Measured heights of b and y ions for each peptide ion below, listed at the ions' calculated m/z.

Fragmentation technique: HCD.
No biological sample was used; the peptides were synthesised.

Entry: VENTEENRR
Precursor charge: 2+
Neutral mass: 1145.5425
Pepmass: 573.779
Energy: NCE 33
mz	int	Annotation
175.119	35	y1
229.118	40	b2
287.656	9	y4++
343.161	12	b3
352.178	5	y5++
402.702	15	y6++
445.263	18	y3
459.723	100	y7++
524.244	25	y8++
703.348	7	y5
918.439	8	y7
972.438	12	b8
END

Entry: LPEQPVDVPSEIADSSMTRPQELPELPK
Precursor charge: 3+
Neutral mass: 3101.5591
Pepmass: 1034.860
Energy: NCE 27
mz	int	Annotation
147.113	2	y1
211.144	8	b2
244.166	58	y2
340.187	25	b3
357.250	8	y3
468.245	73	b4
583.345	20	y5
664.366	8	b6
696.429	5	y6
779.393	18	b7
806.922	12	y14++
878.462	22	b8
899.954	8	y16++
1026.999	20	b19++
1113.060	75	y20++
1162.594	35	y21++
1220.107	18	y22++
1260.618	8	b23++
1318.168	100	y24++
1373.666	18	b25++
END

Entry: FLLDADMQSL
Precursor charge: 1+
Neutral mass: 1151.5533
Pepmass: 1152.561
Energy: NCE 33
mz	int	Annotation
132.102	7	y1
219.134	2	y2
261.160	100	b2
347.193	8	y3
374.244	13	b3
478.233	2	y4
489.271	30	b4
560.308	11	b5
675.335	37	b6
806.375	7	b7
934.434	2	b8
END

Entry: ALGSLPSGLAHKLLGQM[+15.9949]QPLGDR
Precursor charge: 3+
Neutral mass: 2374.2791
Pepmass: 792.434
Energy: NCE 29
mz	int	Annotation
175.119	7	y1
185.128	14	b2
242.150	5	b3
329.182	21	b4
347.167	2	y3
442.266	5	b5
557.304	7	y5
565.785	1	y10++
679.911	1	b14++
683.372	5	b8
685.363	2	y6
686.374	3	y12++
754.904	5	y13++
790.422	3	y14++
832.398	2	y7
846.964	3	y15++
875.475	5	y16++
918.991	5	y17++
958.525	4	b19++
967.517	100	y18++
1017.478	7	y9
1024.059	7	y19++
1067.576	5	y20++
1096.086	24	y21++
1130.562	3	y10
1243.646	5	y11
1371.741	2	y12
END

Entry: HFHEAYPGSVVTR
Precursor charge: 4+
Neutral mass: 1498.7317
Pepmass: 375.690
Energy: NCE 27
mz	int	Annotation
175.119	13	y1
188.121	3	y3++
211.600	1	b3++
237.655	2	y4++
276.122	3	b4++
276.167	35	y2
285.135	2	b2
311.640	10	b5++
342.819	2	b9+++
358.208	2	y7++
375.235	100	y3
393.172	18	b6++
422.194	2	b3
441.698	4	b7++
470.209	15	b8++
474.303	9	y4
513.725	5	b9++
551.236	2	b4
561.336	4	y5
622.273	14	b5
785.337	34	b6
939.411	2	b8
END